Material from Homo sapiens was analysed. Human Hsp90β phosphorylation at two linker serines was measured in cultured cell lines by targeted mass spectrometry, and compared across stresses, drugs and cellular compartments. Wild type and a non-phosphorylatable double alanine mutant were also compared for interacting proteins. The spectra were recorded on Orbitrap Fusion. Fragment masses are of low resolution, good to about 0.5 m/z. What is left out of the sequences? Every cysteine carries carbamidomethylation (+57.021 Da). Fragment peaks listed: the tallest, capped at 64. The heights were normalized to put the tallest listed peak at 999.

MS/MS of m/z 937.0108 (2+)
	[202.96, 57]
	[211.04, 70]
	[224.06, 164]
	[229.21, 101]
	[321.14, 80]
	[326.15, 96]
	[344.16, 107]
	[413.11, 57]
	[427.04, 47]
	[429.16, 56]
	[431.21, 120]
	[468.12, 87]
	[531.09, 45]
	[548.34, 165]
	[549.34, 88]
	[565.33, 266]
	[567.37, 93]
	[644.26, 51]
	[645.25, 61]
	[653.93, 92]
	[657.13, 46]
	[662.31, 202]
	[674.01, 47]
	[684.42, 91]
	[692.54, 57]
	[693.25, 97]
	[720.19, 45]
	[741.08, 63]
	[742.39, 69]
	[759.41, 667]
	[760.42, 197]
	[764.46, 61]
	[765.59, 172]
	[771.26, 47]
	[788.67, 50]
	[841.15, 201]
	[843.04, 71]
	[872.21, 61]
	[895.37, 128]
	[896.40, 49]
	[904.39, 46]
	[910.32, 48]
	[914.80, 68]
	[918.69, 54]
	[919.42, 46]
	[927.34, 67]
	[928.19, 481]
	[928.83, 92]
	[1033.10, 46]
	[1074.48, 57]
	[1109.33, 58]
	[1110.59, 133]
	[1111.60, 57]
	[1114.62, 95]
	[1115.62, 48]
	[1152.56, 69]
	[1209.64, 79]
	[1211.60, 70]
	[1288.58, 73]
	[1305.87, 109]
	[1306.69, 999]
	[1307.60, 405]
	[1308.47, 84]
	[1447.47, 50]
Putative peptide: EVDSK[+8.0142]PVSQK[+8.0142]PPPPSEK[+8.0142] (99%)
Calculated mass: 1872.0055 Da | Mass error: +0.8 ppm | Explained intensity: 68% | Bonds covered: 11 of 16 | Protein match: BAG family molecular chaperone regulator 3 (BAG3, O95817) | Organism: Homo sapiens | Measured neutral mass: 1872.007 Da
Fragment matches:
y12: 1306.69
y7: 759.41
parent-H2O 2+: 928.19
y12 13C: 1307.60
y5: 565.33
y6: 662.31
y7 13C: 760.42
y14 2+: 765.59
y5-NH3: 548.34
y10: 1110.59
y8: 895.37
b4: 431.21
b3: 344.16
b2: 229.21
b3-H2O: 326.15
b10: 1114.62
b5: 567.37
parent-NH3 2+: 928.83
y12 2+: 653.93
y4: 468.12
y11: 1209.64
b2-H2O: 211.04
b11: 1211.60
y7-NH3: 742.39
y10 13C: 1111.60
b4-H2O: 413.11
y8 13C: 896.40
b10 13C: 1115.62